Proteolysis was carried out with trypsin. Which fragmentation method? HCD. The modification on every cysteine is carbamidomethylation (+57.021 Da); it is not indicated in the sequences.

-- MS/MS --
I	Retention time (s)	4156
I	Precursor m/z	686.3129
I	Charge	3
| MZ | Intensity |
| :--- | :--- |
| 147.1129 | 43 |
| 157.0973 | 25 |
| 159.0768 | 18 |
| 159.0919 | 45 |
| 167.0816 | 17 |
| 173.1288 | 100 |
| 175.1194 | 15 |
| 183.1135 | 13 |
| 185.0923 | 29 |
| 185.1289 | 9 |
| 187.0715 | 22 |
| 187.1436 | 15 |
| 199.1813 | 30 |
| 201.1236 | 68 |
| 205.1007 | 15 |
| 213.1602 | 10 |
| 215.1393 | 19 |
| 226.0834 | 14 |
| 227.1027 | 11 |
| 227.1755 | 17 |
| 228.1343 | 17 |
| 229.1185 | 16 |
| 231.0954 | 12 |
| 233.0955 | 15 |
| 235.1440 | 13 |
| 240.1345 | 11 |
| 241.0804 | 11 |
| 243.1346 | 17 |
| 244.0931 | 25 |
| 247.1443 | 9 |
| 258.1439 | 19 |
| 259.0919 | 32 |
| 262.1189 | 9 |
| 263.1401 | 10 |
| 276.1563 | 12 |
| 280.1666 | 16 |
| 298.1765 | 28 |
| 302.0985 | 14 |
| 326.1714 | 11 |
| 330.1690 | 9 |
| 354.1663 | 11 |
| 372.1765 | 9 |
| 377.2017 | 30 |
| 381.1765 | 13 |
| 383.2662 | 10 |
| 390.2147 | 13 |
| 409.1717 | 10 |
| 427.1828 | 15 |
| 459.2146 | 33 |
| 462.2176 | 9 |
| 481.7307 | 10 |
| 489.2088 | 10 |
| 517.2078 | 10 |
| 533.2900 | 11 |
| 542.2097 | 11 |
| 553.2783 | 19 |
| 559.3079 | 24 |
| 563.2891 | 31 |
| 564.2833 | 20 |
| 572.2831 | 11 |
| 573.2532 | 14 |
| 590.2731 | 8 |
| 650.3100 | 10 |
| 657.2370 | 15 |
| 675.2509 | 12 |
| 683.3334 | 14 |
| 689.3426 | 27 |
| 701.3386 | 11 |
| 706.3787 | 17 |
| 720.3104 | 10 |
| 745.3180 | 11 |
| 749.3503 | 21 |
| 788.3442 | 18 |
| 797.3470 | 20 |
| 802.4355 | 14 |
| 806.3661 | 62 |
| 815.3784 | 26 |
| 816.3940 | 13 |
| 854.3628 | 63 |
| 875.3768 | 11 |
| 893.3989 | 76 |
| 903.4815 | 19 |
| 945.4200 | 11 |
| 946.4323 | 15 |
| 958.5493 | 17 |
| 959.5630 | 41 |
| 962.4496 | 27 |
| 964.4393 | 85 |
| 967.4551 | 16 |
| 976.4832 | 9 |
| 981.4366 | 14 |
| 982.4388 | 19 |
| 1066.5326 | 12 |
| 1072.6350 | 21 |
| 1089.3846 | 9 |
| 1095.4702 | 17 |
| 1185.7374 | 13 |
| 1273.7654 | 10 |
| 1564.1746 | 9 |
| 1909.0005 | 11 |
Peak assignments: y1 147.1129; y2 276.1563; y3 377.2017; y4 563.2891; y6 749.3503; y7 806.3661; y8 893.3989; y9 964.4393; y10 1095.4702; b2 201.1236; b3 330.1690; b4 459.2146; b5 572.2831; b6 701.3386; b7 815.3784; b8 962.4496; y2-H2O 258.1439; y7-H2O 788.3442; y8-H2O 875.3768; y9-H2O 946.4323; b2-H2O 183.1135; b6-H2O 683.3334; b8-NH3 945.4200; a2 173.1288; AS internal 159.0768; GE internal 187.0715; EI-CO internal 215.1393; EN-H2O internal 226.0834; VE internal 229.1185; EE-H2O internal 241.0804; EI internal 243.1346; EN internal 244.0931; EE internal 259.0919; NF internal 262.1189; EEI-H2O internal 354.1663; EEI internal 372.1765; imm W 159.0919
Peptide call: TVEEIENFMASGGEWTEK (prob. 99%)
Formula: C89H133N21O33S; Monoisotopic mass: 2055.9095 Da; Error: +3.6 ppm; Bonds covered: 15 of 17; Neutral mass: 2055.917 Da; Order taken from the database: T1-V2, G13-E14